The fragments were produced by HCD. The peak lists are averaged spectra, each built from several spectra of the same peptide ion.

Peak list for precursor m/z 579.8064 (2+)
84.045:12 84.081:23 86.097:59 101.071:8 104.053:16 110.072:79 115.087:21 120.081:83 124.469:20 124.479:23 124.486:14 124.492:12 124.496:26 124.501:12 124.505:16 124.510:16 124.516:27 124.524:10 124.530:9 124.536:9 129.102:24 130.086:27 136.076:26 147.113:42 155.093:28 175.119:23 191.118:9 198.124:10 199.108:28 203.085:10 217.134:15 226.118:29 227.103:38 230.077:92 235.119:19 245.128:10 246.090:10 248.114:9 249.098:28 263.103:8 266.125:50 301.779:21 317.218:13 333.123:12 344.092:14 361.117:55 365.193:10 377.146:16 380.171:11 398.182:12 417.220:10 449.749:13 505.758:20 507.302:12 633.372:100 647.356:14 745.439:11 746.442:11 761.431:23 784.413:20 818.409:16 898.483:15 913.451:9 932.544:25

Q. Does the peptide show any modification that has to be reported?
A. None to report.

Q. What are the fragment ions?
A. 84.045 -> imm. Q-NH3, 86.097 -> imm. L/I, 101.071 -> imm. Q, 110.072 -> imm. H, 120.081 -> imm. F, 136.076 -> imm. Y, 175.119 -> y1+, 380.171 -> b3-H2O+, 398.182 -> b3+, 449.749 -> y7++, 633.372 -> y5+, 761.431 -> y6+, 898.483 -> y7+

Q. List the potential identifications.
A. YPHQPLFTR
Reliability: 0.99
Runners-up: n/a

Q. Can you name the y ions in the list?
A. y1, y5, y6 and y7.

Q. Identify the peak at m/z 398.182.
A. For m/z 398.182, the assignment is b3+: the first 3 residues (YPH), charge 1+.